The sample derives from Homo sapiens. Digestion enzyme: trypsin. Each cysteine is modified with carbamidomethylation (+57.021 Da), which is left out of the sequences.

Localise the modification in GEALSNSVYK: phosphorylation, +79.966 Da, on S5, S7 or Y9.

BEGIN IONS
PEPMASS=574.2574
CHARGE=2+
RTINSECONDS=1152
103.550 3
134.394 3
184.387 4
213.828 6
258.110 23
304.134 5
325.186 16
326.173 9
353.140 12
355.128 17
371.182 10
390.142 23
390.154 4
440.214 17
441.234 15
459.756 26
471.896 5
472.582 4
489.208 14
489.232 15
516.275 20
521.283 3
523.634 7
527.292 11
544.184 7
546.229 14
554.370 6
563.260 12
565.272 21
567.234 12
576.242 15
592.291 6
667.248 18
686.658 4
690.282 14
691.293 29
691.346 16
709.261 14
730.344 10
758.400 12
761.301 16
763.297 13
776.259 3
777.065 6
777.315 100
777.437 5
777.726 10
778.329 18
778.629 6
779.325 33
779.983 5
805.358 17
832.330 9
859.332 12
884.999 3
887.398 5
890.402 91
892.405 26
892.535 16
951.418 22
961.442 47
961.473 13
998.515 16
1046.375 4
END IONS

The site is Y9, and the peptide is written GEALSNSVY(ph)K. ion(s): y2 at 390.142 and y3 at 489.208 | fits: Y9 | does not fit: S7. When tested against y2 at 390.142, y3 at 489.208 and y4 at 576.242, the placement at Y9 holds and the placement at S5 does not.

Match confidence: near certain
Labelled peaks:
- 390.142: y2
- 489.208: y3
- 576.242: y4
- 690.282: y5
- 777.315: y6
- 890.402: y7
- 961.442: y8
- 258.110: b3
- 440.214: b5-H2O
- 544.184: NSVY(ph) internal